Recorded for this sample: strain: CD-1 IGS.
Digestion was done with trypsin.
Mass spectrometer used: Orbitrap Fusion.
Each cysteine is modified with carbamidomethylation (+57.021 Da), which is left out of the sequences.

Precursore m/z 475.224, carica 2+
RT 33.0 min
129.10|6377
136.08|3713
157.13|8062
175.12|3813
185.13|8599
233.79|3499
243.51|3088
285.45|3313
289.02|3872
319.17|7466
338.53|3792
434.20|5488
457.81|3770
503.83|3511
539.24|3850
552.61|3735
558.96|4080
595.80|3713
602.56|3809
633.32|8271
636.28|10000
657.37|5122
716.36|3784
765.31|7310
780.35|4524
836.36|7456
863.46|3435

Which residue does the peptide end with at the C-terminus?
R, that is, arginine.

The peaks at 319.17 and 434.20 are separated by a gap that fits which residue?
For a gap of 115.03, the match is aspartate (D), with residue mass 115.03.

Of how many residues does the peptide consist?
It contains 9 residues.

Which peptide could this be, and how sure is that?
LAEAMDSGR (very high)

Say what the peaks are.
a2 (157.13); y1 (175.12); b2 (185.13); y3 (319.17); y4 (434.20); y6 (636.28); y7 (765.31); y8 (836.36)

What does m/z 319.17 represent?
The identity of the m/z 319.17 peak is y3: the last 3 residues (SGR), charge 1+.

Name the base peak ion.
At m/z 636.28 the ion is y6, which denotes the last 6 residues (AMDSGR), charge 1+.